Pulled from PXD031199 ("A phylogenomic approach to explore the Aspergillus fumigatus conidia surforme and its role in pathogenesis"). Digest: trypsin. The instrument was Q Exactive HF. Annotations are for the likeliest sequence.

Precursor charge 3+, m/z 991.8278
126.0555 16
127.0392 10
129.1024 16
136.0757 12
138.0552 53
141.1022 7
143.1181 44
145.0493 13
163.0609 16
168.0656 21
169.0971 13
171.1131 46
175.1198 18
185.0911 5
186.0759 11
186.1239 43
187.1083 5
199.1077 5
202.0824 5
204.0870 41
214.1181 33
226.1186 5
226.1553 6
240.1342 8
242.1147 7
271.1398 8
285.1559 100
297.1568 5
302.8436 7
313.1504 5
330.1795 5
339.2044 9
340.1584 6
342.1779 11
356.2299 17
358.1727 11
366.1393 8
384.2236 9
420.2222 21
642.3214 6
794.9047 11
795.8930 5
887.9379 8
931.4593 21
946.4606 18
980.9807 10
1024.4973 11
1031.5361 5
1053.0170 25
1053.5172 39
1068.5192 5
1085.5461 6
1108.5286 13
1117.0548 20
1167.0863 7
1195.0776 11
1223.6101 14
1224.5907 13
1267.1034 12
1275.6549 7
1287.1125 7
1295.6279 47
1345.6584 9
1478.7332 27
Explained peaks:
y1 +R 175.1198
y4 +SSA 420.2222
y10 946.4606
y16++ 794.9047
y18++ +GE 887.9379
y19++ +S 931.4593
y20++ +V 980.9807
y21++ +S 1024.4973
y22++ +G 1053.0170
y23++ +Q 1117.0548
y25++ +GV 1195.0776
y26++ +G 1223.6101
y27++ +S 1267.1034
y28++ +G 1295.6279
b2 +AV 171.1131
b3 +N 285.1559
b4 +V 384.2236
b8 642.3214
y11-NH3 1085.5461
y23-NH3++ 1108.5286
y28-NH3++ 1287.1125
a2 143.1181
a4 356.2299
int PA-CO 141.1022
int PA 169.0971
int VN-CO 186.1239
int SV 187.1083
int SN 202.0824
int VN 214.1181
int GPA 226.1186
int NVG 271.1398
int GGVQ 342.1779
int NVGS 358.1727
y22++ isotope 1053.5172
Candidate sequences:
#1 AVNVGSGGVQGSVSGESNTALRGPATAESSAR	99%
Mods: none
Chemical formula: C119H201N41O48
Calculated monoisotopic mass: 2972.4548 Da
Mass error: +2.3 ppm
Cleavages seen: 17 of 31